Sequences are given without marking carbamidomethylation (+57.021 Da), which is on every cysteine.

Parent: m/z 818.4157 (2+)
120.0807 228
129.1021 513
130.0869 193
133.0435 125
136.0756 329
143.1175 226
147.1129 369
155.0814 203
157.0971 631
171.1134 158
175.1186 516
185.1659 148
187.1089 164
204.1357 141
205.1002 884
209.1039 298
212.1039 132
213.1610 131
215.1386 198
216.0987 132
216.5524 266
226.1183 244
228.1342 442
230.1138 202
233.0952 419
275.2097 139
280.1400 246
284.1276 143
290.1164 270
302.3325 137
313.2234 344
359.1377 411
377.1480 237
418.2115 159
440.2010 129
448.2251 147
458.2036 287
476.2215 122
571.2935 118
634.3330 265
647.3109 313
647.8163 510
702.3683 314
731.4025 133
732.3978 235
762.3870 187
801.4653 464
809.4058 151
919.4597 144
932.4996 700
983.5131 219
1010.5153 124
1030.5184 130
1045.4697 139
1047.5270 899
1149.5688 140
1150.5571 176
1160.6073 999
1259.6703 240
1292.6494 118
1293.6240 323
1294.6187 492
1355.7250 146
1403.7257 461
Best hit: TMGSVLDGLQNNMKK [99%]
Modifications: none | Theoretical neutral mass: 1634.8120 Da | Bonds covered: 10 of 14 | Precursor neutral mass: 1634.817 Da
Peak assignments:
120.0807 228 none
129.1021 513 y(1)-18
130.0869 193 y(1)-17
133.0435 125 none
136.0756 329 none
143.1175 226 int(GL-28)
147.1129 369 y(1)
155.0814 203 none
157.0971 631 none
171.1134 158 int(GL)
175.1186 516 none
185.1659 148 int(VL-28)
187.1089 164 int(SV)
204.1357 141 none
205.1002 884 a(2)
209.1039 298 none
212.1039 132 none
213.1610 131 int(VL)
215.1386 198 none
216.0987 132 none
216.5524 266 none
226.1183 244 none
228.1342 442 none
230.1138 202 none
233.0952 419 b(2)
275.2097 139 y(2)
280.1400 246 none
284.1276 143 none
290.1164 270 b(3)
302.3325 137 none
313.2234 344 none
359.1377 411 b(4)-18
377.1480 237 b(4)
418.2115 159 none
440.2010 129 none
448.2251 147 a(5)
458.2036 287 b(5)-18
476.2215 122 b(5)
571.2935 118 b(6)-18
634.3330 265 y(5)
647.3109 313 none
647.8163 510 none
702.3683 314 y(13)^2+
731.4025 133 none
732.3978 235 none
762.3870 187 y(6)
801.4653 464 none
809.4058 151 precursor-18^2+
919.4597 144 none
932.4996 700 y(8)
983.5131 219 none
1010.5153 124 none
1030.5184 130 none
1045.4697 139 none
1047.5270 899 y(9)
1149.5688 140 none
1150.5571 176 none
1160.6073 999 y(10)
1259.6703 240 y(11)
1292.6494 118 none
1293.6240 323 none
1294.6187 492 none
1355.7250 146 none
1403.7257 461 y(13)

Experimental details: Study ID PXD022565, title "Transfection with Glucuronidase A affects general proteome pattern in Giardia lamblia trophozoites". This one is from Giardia duodenalis assemblage B. Conditions of this sample: strain: WBC6; material: trophozoites; genotype: wild type (untransfected); medium: modified TYI-S-33. The proteins were cleaved with trypsin. The measurements used Q Exactive HF as the mass spectrometer and HCD for fragmentation.